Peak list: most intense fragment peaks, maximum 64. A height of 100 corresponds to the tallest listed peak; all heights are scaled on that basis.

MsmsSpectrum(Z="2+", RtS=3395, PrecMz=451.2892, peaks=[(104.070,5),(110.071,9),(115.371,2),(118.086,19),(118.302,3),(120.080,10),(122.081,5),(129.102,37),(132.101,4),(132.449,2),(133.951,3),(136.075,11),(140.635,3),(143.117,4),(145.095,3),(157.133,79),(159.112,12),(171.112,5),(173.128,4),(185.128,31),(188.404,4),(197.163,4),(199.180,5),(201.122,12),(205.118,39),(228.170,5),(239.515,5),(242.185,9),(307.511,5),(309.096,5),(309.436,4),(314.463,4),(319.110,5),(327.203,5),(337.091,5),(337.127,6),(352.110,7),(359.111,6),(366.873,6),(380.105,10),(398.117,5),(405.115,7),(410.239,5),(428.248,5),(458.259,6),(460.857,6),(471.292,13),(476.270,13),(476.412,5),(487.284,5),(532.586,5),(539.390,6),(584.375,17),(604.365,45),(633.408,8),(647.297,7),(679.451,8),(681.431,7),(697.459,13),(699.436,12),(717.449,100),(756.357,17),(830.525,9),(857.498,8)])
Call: ALLKLGTSV
Confidence: confident, 99%
PTMs: none | Theoretical neutral mass: 900.5644 Da | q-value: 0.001 | Observed mass: 900.564 Da | Order not fixed by the main ion series: G6-T7
Ions assigned: y1 = 118.09, LG-CO internal = 143.12, a2 = 157.13, LG internal = 171.11, b2 = 185.13, y2 = 205.12, LK internal = 242.19, y5-H2O = 458.26, y5 = 476.27, b5 = 539.39, y6 = 604.37, b7-H2O = 679.45, b7 = 697.46, y7-H2O = 699.44, y7 = 717.45, y8 = 830.53

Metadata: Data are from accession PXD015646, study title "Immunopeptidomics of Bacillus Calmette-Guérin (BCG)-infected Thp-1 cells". Sample details: organism: Homo sapiens infected with Mycobacterium bovis BCG; strain: THP-1; material: macrophage-like cells (PMA-differentiated); treatment: infection with BCG-GFP; extract: HLA class I-bound peptides (W6/32 immunoprecipitation); fraction: pooled odd HPLC fractions. Digestion enzyme: none used. Mass spectrometer used: Orbitrap Fusion Lumos.